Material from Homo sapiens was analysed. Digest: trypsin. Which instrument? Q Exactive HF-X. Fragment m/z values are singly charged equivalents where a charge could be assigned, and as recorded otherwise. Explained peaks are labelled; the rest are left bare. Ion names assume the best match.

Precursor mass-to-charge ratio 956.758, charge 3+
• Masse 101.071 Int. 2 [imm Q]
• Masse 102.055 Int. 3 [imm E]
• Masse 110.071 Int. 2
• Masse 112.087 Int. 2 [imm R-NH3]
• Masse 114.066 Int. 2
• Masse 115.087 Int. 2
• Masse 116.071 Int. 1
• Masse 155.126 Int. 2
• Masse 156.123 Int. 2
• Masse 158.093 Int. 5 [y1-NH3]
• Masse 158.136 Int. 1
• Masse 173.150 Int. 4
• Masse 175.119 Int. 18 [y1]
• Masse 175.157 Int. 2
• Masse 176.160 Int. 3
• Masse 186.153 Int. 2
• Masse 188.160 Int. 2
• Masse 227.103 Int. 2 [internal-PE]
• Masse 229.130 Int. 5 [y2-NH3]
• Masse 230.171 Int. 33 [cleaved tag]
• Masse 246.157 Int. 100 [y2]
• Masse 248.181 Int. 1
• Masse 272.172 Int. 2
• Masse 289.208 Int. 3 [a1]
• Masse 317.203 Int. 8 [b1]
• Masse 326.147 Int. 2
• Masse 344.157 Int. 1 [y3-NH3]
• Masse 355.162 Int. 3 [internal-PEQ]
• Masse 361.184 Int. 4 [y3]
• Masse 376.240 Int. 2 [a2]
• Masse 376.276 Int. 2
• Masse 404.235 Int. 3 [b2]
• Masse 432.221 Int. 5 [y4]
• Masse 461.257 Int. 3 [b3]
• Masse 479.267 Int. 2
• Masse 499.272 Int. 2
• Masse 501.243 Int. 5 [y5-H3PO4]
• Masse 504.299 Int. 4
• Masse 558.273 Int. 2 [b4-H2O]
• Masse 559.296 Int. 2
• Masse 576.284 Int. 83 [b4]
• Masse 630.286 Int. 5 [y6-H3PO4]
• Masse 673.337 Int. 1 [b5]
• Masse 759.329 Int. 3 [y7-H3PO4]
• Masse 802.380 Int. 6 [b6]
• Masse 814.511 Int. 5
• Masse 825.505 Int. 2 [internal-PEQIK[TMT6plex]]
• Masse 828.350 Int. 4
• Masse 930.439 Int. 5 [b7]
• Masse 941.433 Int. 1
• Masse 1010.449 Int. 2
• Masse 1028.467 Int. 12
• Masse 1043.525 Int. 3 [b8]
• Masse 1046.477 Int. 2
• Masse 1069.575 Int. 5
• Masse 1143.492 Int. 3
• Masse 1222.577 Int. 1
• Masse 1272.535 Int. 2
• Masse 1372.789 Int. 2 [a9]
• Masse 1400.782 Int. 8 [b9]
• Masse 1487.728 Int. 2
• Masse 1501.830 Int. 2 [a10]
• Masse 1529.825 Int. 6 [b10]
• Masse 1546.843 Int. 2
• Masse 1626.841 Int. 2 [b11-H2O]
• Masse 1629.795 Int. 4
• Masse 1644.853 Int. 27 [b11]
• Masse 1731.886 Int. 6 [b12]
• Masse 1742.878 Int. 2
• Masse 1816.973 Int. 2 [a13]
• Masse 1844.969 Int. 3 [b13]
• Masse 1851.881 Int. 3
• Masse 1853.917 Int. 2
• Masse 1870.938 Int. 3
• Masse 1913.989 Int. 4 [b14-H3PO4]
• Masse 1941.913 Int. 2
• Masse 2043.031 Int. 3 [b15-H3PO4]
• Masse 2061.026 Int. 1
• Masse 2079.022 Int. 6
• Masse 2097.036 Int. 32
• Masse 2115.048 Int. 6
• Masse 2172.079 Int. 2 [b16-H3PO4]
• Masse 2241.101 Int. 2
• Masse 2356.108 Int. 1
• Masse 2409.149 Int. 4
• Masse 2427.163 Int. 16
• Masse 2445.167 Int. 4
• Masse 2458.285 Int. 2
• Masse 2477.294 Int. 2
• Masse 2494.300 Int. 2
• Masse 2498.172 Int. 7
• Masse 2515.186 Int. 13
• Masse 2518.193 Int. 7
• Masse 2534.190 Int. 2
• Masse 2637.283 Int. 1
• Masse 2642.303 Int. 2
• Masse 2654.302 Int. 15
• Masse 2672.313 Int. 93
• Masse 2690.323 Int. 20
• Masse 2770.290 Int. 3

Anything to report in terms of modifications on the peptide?
Yes. Modification list: a TMT 6/10/11-plex tag on the N-terminus, a TMT 6/10/11-plex tag on K9, phosphorylation on S14 and phosphorylation on S17.

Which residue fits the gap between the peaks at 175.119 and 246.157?
The gap amounts to 71.038; the matching residue is alanine (A) at residue mass 71.037.

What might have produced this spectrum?
[TMT6plex]-SSGDPEQIK[TMT6plex]EDSLS[Phospho]EES[Phospho]ADAR
Match probability: 98%

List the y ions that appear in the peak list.
y1, y2, y3 and y4.

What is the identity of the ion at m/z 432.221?
The ion observed at m/z 432.221 is y4. It represents the last 4 residues (ADAR), charge 1+.

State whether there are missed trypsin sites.
1 skipped, after K9.